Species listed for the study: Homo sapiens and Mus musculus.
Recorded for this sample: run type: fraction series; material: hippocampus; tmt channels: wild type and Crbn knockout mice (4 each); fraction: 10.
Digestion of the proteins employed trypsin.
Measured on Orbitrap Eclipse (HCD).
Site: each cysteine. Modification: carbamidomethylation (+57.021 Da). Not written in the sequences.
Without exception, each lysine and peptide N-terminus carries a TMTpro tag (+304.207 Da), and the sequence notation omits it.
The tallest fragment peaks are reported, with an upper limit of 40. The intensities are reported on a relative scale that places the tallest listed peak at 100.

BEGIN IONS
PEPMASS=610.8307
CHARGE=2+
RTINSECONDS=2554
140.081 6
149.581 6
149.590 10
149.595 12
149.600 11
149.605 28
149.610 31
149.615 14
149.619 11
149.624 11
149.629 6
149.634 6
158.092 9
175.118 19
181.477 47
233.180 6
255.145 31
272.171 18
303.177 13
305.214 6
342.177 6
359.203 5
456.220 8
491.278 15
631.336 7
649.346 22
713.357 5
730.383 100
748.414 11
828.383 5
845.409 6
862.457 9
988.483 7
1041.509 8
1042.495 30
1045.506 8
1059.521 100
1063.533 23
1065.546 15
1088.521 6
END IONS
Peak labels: 158.092 (y1-NH3), 175.118 (y1), 255.145 (y2-NH3), 272.171 (y2), 305.214 (tag ion), 342.177 (y3-NH3), 359.203 (y3), 456.220 (y4-NH3), 491.278 (b2), 631.336 (b4-H2O), 649.346 (b4), 713.357 (y7-NH3), 730.383 (y7), 748.414 (b5), 828.383 (y8-NH3), 845.409 (y8), 862.457 (b6)
Rank 1: ADGTVNSPR [near certain]
Modifications: only the fixed ones
Elemental formula: C44[13C]7H86N14[15N]2O18
Precursor error: -1.1 ppm
Share of listed intensity explained: 41%
Backbone bonds with an ion: 7 of 8
From protein: TBC1 domain family member 4 (Tbc1d4, Q8BYJ6)
Position in protein: 270-278